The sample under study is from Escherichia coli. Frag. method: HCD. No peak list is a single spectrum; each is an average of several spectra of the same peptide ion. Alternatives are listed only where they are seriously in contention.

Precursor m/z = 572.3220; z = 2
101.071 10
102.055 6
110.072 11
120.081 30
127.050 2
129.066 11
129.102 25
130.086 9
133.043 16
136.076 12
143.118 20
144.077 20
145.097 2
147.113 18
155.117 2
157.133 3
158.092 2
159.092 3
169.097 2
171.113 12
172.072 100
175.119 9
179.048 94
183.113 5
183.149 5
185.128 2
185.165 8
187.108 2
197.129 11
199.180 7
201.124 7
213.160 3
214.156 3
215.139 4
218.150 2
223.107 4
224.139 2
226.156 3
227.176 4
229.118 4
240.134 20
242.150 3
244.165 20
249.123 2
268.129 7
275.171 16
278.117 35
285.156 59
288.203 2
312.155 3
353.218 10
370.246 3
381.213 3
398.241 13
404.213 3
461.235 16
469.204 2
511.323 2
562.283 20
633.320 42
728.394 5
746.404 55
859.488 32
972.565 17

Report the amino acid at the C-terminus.
Lysine, written K.

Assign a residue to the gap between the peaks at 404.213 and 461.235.
A residue mass of 57.021, that of glycine (G), matches the observed gap of 57.022.

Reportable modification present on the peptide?
Yes. Reportable: carbamylation on the N-terminus.

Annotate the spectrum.
immonium Q at 101.071, immonium E at 102.055, internal-GA at 129.066, y1-H2O at 129.102, y1-NH3 at 130.086, a1 at 144.077, y1 at 147.113, internal-IA-CO at 157.133, b1 at 172.072, internal-IA at 185.128, internal-II-CO at 199.180, y2-NH3 at 201.124, y2 at 218.150, internal-II at 227.176, b2-NH3 at 268.129, y3 at 275.171, b2 at 285.156, a3 at 370.246, b3-NH3 at 381.213, b3 at 398.241, y4 at 404.213, y5 at 461.235, b4 at 511.323, y6 at 562.283, y7 at 633.320, y8-H2O at 728.394, y8 at 746.404, y9 at 859.488, y10 at 972.565

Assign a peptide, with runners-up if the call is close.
{"[Carbamyl]-QIIIATGEGAK": "99%"}

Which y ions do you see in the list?
y1, y2, y3, y4, y5, y6, y7, y8, y9 and y10.

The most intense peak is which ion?
What appears at m/z 172.072 is b1, namely the first residue (Q), charge 1+.